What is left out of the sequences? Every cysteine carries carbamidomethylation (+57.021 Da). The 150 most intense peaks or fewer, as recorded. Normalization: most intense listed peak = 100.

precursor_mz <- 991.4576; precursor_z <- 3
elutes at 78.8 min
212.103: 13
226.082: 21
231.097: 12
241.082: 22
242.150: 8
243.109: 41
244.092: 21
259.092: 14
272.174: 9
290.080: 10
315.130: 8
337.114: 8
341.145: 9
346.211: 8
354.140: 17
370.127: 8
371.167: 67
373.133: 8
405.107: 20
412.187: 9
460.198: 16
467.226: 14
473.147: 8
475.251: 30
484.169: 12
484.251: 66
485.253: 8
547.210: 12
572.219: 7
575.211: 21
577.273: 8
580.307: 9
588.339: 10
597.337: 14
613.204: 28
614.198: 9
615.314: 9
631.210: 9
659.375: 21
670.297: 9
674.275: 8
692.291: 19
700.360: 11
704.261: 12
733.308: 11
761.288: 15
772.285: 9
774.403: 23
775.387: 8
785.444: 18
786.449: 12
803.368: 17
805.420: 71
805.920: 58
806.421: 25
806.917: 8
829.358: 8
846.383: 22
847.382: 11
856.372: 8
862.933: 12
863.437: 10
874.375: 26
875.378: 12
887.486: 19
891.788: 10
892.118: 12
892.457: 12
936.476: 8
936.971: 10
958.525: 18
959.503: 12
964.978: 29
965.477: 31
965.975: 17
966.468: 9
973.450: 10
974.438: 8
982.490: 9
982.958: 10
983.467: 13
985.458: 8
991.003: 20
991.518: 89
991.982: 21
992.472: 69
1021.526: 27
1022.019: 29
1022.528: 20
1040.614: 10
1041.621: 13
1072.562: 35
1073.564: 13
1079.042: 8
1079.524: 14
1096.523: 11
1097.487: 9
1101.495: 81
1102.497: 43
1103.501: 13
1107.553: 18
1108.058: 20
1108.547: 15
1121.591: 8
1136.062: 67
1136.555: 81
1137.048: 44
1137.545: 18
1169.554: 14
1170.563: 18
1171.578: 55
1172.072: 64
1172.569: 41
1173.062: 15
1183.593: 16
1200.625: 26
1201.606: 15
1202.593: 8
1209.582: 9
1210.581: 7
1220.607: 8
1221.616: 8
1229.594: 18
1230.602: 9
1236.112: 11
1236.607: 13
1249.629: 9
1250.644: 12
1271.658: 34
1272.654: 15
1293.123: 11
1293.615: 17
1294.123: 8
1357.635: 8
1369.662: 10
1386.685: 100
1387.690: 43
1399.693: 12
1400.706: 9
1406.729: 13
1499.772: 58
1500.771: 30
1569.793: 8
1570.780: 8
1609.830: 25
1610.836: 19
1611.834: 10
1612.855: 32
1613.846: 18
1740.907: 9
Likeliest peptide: Q[Deamidated]EENEAGGDLGFDPLGLKPSNPESWER (prob. 99%)
Formula: C128H190N34O48
Calculated monoisotopic mass: 2971.3472 Da
Explained intensity: 43%
Cleavages seen: 17 of 26
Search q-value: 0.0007
Source protein: Light harvesting complex protein (LHCP5, D8LDI3)
Residues the ladder does not order: Q1-E2, P14-L15, G16-L17, P19-N21, P22-E23, S24-R27
Ions assigned:
  231.097 a2
  241.082 b2-H2O
  259.092 b2
  315.130 int. NEA
  341.145 int. NPE
  370.127 b3-H2O
  373.133 int. EEN
  484.169 b4-H2O
  577.273 y4
  613.204 b5-H2O
  614.198 b5-NH3
  631.210 b5
  700.360 y12^2
  803.368 y6
  805.420 y14^2
  805.920 y14^2 iso1
  806.421 y14^2 iso2
  806.917 y14^2 iso3
  862.933 y15^2
  863.437 y15^2 iso1
  936.476 y16^2
  936.971 y16^2 iso1
  964.978 y17^2
  965.477 y17^2 iso1
  965.975 y17^2 iso2
  985.458 p-H2O^3
  1021.526 y18^2
  1022.019 y18^2 iso1
  1022.528 y18^2 iso2
  1079.042 y19^2
  1101.495 y9
  1102.497 y9 iso1
  1103.501 y9 iso2
  1107.553 y20^2
  1108.058 y20^2 iso1
  1136.062 y21^2
  1136.555 y21^2 iso1
  1137.048 y21^2 iso2
  1137.545 y21^2 iso3
  1171.578 y22^2
  1172.072 y22^2 iso1
  1172.569 y22^2 iso2
  1173.062 y22^2 iso3
  1229.594 y10
  1230.602 y10 iso1
  1236.112 y23^2
  1236.607 y23^2 iso1
  1293.123 y24^2
  1293.615 y24^2 iso1
  1294.123 y24^2 iso2
  1357.635 y25^2
  1399.693 y12
  1400.706 y12 iso1
  1609.830 y14
  1610.836 y14 iso1
  1611.834 y14 iso2

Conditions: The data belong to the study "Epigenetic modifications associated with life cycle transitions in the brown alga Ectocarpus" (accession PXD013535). Sample source (organism): Ectocarpus siliculosus. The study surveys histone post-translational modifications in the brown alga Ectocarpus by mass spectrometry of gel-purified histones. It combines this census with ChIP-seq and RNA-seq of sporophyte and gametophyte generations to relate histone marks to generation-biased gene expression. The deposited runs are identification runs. Sample conditions: strain: Ec32; material: histones from isolated nuclei; extract: acid-extracted histones, SDS-PAGE gel band, protease digest. The protease here was trypsin. Data were collected with HCD fragmentation on Q Exactive HF-X.